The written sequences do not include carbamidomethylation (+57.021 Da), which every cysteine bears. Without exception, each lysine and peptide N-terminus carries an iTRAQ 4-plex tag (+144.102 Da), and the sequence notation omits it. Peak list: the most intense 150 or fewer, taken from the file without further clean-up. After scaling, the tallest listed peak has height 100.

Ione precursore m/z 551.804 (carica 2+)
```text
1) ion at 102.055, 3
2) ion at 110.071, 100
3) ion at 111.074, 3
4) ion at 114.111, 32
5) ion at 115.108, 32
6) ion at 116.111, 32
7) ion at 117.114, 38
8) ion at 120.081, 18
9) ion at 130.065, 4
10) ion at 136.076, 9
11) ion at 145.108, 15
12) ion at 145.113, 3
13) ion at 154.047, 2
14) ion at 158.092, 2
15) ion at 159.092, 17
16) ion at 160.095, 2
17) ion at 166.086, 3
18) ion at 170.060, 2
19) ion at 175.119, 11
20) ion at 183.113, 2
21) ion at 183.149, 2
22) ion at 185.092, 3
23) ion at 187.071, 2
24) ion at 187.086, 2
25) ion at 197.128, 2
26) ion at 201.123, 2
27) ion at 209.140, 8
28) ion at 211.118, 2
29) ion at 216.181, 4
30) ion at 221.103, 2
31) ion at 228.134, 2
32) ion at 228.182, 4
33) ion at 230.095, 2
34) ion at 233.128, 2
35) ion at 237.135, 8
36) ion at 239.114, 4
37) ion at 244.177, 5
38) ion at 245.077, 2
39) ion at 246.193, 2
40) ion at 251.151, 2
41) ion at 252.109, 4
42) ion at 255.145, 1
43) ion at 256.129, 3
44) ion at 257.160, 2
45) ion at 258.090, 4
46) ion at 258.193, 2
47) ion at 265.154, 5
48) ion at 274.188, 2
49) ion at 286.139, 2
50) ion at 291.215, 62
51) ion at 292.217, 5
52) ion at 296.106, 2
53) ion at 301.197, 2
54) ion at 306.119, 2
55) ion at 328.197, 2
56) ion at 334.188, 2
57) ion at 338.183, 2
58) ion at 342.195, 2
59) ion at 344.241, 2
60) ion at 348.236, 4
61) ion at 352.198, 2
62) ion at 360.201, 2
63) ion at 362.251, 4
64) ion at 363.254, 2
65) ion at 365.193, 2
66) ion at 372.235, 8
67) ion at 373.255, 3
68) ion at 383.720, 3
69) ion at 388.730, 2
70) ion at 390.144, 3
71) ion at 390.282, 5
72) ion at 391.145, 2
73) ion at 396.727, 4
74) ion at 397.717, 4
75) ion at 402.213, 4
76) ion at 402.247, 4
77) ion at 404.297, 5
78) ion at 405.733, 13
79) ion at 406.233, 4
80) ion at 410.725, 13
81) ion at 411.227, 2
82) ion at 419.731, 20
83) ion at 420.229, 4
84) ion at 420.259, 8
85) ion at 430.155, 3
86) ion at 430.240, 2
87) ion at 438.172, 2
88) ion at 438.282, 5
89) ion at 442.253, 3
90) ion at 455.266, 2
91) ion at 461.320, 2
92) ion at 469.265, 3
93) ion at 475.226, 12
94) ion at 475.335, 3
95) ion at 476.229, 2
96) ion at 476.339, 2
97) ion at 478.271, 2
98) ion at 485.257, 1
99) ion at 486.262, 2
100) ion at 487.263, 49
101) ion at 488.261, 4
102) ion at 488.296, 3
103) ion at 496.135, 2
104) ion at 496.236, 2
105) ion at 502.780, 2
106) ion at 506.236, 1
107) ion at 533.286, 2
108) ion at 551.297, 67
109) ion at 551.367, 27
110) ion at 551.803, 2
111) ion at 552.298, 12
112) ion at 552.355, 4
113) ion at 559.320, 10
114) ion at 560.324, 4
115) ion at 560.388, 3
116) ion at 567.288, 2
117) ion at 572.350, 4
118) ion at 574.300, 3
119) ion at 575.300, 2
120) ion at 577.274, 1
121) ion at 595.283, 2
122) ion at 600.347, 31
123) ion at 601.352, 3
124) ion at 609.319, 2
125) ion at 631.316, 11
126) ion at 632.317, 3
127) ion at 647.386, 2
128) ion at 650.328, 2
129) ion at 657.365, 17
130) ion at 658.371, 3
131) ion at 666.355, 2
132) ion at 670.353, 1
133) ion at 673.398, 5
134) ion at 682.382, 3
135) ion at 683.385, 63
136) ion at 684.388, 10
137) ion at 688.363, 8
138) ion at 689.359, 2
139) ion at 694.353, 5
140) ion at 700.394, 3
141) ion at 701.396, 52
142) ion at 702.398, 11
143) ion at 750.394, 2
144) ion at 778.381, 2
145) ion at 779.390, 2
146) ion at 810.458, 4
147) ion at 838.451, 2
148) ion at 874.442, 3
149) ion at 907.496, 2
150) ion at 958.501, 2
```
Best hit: VGADLTHVF - confident
Formula: C48[13C]3H79N12[15N]O14
Monoisotopic mass: 1101.5940 Da
From protein: ATP-dependent (S)-NAD(P)H-hydrate dehydratase (Naxd, Q9CZ42)
Organism: Mus musculus
Observed mass: 1101.593 Da
Peptide ends: one end was not made by the enzyme
Residues the ladder does not order: none
Peak annotations: 110.071: imm. H; 683.385: b6-18; 701.396: b6; 487.263: b4; 117.114: reporter; 114.111: reporter; 115.108: reporter; 116.111: reporter; 600.347: b5; 419.731: b7^2; 120.081: imm. F; 145.108: tag ion; 410.725: b7-18^2; 702.398: b6 isotope; 684.388: b6-18 isotope; 209.140: internal HV-28; 237.135: internal HV; 372.235: b3; 244.177: b1; 265.154: y2; 673.398: a6; 402.213: y3; 810.458: a7; 572.350: a5; 239.114: internal TH; 420.229: b7^2 isotope; 216.181: a1; 166.086: y1; 601.352: b5 isotope; 469.265: b8^2; 111.074: imm. H isotope; 211.118: internal TH-28; 411.227: b7-18^2 isotope; 551.803: precursor^2; 301.197: b2; 221.103: internal TH-18; 838.451: b7; 187.071: internal AD; 352.198: internal LTH; 344.241: a3; 334.188: internal LTH-18; 338.183: internal THV

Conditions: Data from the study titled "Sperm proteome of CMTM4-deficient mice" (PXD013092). The analysed material came from Mus musculus. Experimental condition: material: sperm; itraq mix: Cmtm4 knockout and wild type. enzyme=trypsin. Instrument used: Q Exactive.